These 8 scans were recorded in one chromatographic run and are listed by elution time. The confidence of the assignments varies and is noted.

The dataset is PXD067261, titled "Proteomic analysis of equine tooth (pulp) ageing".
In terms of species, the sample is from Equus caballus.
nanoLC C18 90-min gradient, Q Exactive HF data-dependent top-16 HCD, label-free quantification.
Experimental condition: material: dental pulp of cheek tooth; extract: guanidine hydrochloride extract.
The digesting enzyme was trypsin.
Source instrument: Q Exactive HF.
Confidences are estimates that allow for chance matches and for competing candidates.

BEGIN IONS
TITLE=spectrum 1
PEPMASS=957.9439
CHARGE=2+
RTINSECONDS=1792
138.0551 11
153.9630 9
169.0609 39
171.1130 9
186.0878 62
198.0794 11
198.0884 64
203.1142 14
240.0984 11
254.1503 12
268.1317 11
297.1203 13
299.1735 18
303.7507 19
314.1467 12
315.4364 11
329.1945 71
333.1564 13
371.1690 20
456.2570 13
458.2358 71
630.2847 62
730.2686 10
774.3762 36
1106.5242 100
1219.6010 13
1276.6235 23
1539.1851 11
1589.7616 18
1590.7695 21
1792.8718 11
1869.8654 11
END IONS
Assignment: unassigned

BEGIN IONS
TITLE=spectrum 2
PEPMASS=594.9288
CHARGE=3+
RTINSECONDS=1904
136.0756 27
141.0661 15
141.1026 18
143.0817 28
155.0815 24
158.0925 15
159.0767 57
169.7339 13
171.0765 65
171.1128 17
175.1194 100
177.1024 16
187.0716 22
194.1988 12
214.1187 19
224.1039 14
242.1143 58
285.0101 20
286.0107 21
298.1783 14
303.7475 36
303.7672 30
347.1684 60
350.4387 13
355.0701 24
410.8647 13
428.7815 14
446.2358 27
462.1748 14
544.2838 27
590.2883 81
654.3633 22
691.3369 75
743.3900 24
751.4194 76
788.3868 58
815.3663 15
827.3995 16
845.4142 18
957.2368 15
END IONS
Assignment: GEQGFM(+15.99)GNTGPTGSVGDR
Est. probability: 0.90
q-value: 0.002
Protein: Collagen type IV alpha 2 chain (COL4A2, F6Q0M8)
Location: 1396-1413
Ions assigned: {"y1": 175.1194, "y3": 347.1684, "y4": 446.2358, "y6": 590.2883, "y7": 691.3369, "y8": 788.3868, "y9": 845.4142, "b2": 187.0716, "y1-NH3": 158.0925, "y9-H2O": 827.3995, "a2": 159.0767, "internal GP": 155.0815}

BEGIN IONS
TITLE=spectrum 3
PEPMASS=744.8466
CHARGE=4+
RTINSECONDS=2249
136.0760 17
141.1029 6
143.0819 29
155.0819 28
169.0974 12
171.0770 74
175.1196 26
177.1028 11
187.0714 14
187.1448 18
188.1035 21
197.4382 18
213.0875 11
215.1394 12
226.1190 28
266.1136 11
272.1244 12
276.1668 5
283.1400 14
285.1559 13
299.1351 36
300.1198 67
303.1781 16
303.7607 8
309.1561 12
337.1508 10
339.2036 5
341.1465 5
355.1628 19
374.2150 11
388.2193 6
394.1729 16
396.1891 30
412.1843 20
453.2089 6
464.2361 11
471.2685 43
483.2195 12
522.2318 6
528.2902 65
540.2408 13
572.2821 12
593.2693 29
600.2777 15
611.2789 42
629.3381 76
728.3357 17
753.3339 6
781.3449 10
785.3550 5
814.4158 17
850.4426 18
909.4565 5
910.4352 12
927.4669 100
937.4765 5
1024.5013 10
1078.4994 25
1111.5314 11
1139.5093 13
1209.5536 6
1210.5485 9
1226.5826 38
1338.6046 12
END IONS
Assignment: no peptide assigned

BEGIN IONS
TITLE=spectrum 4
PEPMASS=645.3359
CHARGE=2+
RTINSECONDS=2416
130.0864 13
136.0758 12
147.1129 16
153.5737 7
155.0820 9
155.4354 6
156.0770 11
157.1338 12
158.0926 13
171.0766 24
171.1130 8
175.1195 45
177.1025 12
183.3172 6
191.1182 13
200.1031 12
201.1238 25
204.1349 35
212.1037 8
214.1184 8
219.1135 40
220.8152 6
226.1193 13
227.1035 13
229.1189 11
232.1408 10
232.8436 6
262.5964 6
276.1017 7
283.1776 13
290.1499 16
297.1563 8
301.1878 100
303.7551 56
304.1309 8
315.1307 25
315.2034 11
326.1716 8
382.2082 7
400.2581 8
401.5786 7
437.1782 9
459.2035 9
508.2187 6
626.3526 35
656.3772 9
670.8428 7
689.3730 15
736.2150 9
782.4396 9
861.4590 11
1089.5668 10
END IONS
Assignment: FAAAM(+15.99)GVPEVPGK
Est. probability: 0.99
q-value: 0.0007
Ions assigned: {"y1": 147.1129, "y2": 204.1349, "y3": 301.1878, "y4": 400.2581, "y6": 626.3526, "y8": 782.4396, "b2": 219.1135, "b3": 290.1499, "b5": 508.2187, "y1-NH3": 130.0864, "y3-H2O": 283.1776, "a2": 191.1182, "internal AAA": 214.1184, "internal AM(+15.99)G": 276.1017, "internal M(+15.99)GV": 304.1309, "internal VPE": 326.1716}

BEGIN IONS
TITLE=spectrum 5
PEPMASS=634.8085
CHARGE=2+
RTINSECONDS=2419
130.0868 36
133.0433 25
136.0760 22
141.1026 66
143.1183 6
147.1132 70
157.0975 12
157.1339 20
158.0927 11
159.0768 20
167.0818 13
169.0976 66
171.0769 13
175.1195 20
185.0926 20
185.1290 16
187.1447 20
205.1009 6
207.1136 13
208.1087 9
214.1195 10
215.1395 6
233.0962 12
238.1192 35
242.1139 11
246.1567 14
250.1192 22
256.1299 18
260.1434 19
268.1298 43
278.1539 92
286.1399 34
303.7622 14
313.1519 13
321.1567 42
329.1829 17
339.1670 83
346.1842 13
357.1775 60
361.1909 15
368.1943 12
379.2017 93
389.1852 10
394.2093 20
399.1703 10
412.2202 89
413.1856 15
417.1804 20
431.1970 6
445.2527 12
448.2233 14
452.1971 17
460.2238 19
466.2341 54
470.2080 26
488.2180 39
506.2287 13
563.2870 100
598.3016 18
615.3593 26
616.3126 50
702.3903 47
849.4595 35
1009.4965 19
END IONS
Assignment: TGTC(+57.02)FSGLVNGR
Est. probability: 0.90
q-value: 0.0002
Protein: Fibrillin-2 (FBN2, F6ZXJ2)
Location: 363-374
Ions assigned: {"y1": 175.1195, "y3": 346.1842, "y4": 445.2527, "y6": 615.3593, "y7": 702.3903, "y8": 849.4595, "y9": 1009.4965, "b2": 159.0768, "y1-NH3": 158.0927, "b3-H2O": 242.1139, "immonium C(cam)": 133.0433}

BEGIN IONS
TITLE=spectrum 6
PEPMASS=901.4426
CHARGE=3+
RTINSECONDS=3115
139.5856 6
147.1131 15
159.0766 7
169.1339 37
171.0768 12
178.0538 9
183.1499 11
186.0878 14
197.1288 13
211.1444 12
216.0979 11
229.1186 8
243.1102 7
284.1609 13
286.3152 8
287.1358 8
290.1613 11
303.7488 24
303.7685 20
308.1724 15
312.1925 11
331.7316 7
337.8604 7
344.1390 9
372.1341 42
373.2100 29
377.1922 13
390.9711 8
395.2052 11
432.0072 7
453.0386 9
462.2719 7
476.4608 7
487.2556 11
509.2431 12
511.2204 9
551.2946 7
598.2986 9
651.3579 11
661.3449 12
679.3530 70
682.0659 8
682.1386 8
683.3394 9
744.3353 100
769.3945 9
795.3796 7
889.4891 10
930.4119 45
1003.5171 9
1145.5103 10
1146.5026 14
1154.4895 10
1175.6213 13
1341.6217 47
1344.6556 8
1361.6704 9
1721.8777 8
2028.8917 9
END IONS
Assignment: GLHSVGQPLTGQGEPVSQWPC(+57.02)NPEK
Est. probability: 0.99
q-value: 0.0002
Protein: Phosphoenolpyruvate carboxykinase [GTP], mitochondrial (PCK2, A0A3Q2GWV9)
Location: 216-240
Ions assigned: {"y1": 147.1131, "y3": 373.2100, "y4": 487.2556, "y6": 744.3353, "y7": 930.4119, "y9": 1145.5103, "y11": 1341.6217, "b3": 308.1724, "b4": 395.2052, "b6": 551.2946, "b7": 679.3530, "b9": 889.4891, "b12": 1175.6213, "b14": 1361.6704, "b3-H2O": 290.1613, "b4-H2O": 377.1922, "b7-H2O": 661.3449, "b14-NH3": 1344.6556, "a7": 651.3579, "internal TG": 159.0766, "internal PV-CO": 169.1339, "internal PL-CO": 183.1499, "internal GQ": 186.0878, "internal PV": 197.1288, "internal PL": 211.1444, "internal SQ": 216.0979, "internal GQG": 243.1102, "internal PVS": 284.1609, "internal TGQ": 287.1358, "internal PLT": 312.1925, "internal PC(+57.02)N": 372.1341, "internal PVSQW": 598.2986}

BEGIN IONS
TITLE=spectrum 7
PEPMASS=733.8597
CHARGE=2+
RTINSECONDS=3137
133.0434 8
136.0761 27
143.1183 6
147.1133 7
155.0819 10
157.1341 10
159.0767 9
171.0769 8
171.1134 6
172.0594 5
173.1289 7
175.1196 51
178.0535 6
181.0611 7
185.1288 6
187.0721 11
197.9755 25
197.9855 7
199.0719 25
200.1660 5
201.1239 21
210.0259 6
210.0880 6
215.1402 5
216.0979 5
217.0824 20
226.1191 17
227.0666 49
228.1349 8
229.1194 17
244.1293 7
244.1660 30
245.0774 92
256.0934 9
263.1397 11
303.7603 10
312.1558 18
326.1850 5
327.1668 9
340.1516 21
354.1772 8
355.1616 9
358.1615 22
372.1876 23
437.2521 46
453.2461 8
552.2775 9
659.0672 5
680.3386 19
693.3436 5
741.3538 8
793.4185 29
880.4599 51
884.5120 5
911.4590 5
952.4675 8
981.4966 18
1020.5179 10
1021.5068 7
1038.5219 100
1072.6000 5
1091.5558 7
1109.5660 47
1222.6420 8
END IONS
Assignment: EDLAGTSLQDYVR
Est. probability: 0.99
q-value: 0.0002
Ions assigned: {"y1": 175.1196, "y3": 437.2521, "y4": 552.2775, "y5": 680.3386, "y6": 793.4185, "y7": 880.4599, "y8": 981.4966, "y9": 1038.5219, "y10": 1109.5660, "y11": 1222.6420, "b2": 245.0774, "b3": 358.1615, "y9-H2O": 1020.5179, "y9-NH3": 1021.5068, "y10-H2O": 1091.5558, "b2-H2O": 227.0666, "b3-H2O": 340.1516, "a2": 217.0824, "internal LA-CO": 157.1341, "internal GT": 159.0767, "internal SL-CO": 173.1289, "internal LA": 185.1288, "internal SL": 201.1239, "internal DL": 229.1194, "internal YV": 263.1397, "immonium Y": 136.0761}

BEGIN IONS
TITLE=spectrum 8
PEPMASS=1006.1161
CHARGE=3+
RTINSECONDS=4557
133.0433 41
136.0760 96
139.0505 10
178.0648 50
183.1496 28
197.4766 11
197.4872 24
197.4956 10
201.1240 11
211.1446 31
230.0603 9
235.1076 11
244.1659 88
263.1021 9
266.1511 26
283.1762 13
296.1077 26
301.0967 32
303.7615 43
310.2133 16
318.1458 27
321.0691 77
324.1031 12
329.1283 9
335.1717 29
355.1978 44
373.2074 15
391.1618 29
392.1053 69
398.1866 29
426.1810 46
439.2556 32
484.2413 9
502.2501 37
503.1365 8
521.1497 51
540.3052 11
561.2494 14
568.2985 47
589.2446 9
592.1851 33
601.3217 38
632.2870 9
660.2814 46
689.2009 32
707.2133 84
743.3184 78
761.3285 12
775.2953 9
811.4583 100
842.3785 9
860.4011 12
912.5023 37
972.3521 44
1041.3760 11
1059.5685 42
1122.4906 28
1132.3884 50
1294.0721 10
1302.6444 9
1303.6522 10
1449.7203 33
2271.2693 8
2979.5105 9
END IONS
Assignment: no peptide assigned
A peptide near this m/z would explain some peaks: C(+57.02)C(+57.02)AEADPPAC(+57.02)YATVFDQFTPLVEEPK, 3+, precursor 1005.78. Ions: y2 244.1659, b2 321.0691, y3 373.2074, b3 392.1053, y4 502.2501, b4 521.1497, b5 592.1851, y5 601.3217, b6 707.2133, y7 811.4583, y8 912.5023, b9 972.3521, y9 1059.5685, b10 1132.3884, y12 1449.7203